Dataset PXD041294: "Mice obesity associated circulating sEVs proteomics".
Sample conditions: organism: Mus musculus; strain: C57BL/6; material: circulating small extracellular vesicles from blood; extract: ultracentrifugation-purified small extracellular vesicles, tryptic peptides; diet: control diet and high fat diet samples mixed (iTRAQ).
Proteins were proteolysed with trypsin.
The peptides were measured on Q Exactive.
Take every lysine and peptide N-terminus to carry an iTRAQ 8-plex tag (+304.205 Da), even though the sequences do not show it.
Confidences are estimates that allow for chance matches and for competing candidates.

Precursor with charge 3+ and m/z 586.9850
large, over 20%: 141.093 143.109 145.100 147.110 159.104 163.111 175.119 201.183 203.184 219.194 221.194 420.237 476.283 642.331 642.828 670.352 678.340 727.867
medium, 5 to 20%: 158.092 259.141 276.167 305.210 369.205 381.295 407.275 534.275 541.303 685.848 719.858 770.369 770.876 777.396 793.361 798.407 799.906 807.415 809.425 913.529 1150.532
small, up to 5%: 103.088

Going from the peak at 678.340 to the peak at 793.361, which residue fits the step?
The residue matching the gap of 115.021 is aspartate (D), residue mass 115.027.

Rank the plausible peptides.
N(+0.98)NKDSN(+0.98)SLTR, probability 98%

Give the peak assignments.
{"158.092": "y1-NH3", "175.119": "y1", "259.141": "y2-NH3", "276.167": "y2", "305.210": "whole tag", "420.237": "b1", "476.283": "y4", "534.275": "b2", "541.303": "b4²⁺", "642.331": "b6²⁺", "642.828": "b6²⁺ 13C", "670.352": "y9²⁺", "678.340": "y6", "685.848": "b7²⁺", "793.361": "y7"}

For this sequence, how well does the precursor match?
The theoretical value, m/z 586.9862, yields a relative error of -2.1 ppm.

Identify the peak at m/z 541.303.
The peak at m/z 541.303 is b4²⁺: the first 4 residues (NNKD), charge 2+.

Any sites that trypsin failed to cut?
Number missed: 1, directly after K3.

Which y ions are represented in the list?
y1, y2, y4, y6, y7 and y9.